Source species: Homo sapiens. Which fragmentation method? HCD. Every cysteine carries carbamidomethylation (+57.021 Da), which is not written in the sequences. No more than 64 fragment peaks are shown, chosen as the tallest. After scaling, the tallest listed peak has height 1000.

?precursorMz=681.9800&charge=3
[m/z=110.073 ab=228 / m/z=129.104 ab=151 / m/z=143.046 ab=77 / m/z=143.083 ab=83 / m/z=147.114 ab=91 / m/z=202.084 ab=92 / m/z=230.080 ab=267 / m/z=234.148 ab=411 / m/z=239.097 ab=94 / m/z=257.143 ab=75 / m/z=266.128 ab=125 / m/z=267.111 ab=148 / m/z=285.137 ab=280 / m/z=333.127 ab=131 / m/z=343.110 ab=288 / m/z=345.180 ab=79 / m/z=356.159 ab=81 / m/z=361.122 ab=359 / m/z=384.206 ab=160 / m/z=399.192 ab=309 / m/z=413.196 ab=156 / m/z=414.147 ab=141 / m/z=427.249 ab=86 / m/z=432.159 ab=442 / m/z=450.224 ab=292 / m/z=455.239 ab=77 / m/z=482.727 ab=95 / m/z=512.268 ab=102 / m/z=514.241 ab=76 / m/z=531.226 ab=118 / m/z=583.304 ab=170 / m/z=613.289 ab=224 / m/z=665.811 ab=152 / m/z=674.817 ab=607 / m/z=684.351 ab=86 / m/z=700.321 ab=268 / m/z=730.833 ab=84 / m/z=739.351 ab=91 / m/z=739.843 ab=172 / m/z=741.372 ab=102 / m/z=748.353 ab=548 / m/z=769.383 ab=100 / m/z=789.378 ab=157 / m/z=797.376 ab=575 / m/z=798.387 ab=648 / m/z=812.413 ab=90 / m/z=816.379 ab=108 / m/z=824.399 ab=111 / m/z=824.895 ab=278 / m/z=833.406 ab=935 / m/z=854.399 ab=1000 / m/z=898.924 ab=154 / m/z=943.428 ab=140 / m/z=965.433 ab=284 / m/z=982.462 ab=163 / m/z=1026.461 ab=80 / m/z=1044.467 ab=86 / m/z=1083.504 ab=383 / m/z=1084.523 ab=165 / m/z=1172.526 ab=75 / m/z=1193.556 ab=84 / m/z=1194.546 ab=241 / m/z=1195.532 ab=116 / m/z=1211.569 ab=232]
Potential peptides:
- SGSM(+15.99)AVFHQTQGPSYSESK, almost certain
Modified residues: oxidation on M4 | Calculated mass: 2042.9004 Da | Mass error: +8.7 ppm | Precursor neutral mass: 2042.918 Da | Order taken from the database: S1-M4, A5-V6, S16-E17
Fragment matches:
854.40	y8
833.41	y15^2+
674.82	y12^2+
797.38	y7
748.35	y13^2+
432.16	b5-H2O
234.15	y2
1083.50	y10
361.12	b4-H2O
399.19	y7^2+
450.22	y4
965.43	y9-NH3
285.14	int FH
824.90	y15-NH3^2+
700.32	y6
1194.55	y11-NH3
1211.57	y11
110.07	immonium H
613.29	y5
739.84	y13-NH3^2+
982.46	y9
384.21	int VFH
789.38	y14-NH3^2+
413.20	int FHQ
665.81	y12-H2O^2+
129.10	y1-H2O
943.43	b9-H2O
266.13	int HQ
531.23	b6-H2O
824.40	y15-H2O^2+
512.27	int VFHQ
482.73	y9-H2O^2+
147.11	y1
739.35	y13-H2O^2+
1044.47	b10-H2O
1193.56	y11-H2O
345.18	y3-H2O
257.14	int FH-CO
1172.53	b11-H2O